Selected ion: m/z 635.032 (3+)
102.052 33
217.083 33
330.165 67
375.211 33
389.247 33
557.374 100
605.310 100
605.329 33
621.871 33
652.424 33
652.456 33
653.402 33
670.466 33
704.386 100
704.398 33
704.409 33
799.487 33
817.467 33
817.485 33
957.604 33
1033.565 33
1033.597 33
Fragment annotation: 389.247 (y3); 605.310 (y5); 704.386 (y6); 817.467 (y7); 557.374 (b5); 799.487 (b7); 217.083 (SE internal); 330.165 (SEL internal)
Hits:
#1 KTLTLLEASELVSEIEK | 90%
PTMs: none; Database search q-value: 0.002; Source protein: Uncharacterized protein (CHLRE_13g581650v5, A0A2K3D0E8); Residues: 45-61; Cleavage: one end was not made by the enzyme

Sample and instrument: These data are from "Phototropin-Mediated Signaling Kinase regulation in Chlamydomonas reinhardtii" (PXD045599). The sample was taken from Chlamydomonas reinhardtii. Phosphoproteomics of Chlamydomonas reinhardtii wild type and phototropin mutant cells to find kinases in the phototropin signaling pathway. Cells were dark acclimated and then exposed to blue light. Digested with trypsin. Instrument of acquisition: TripleTOF 5600.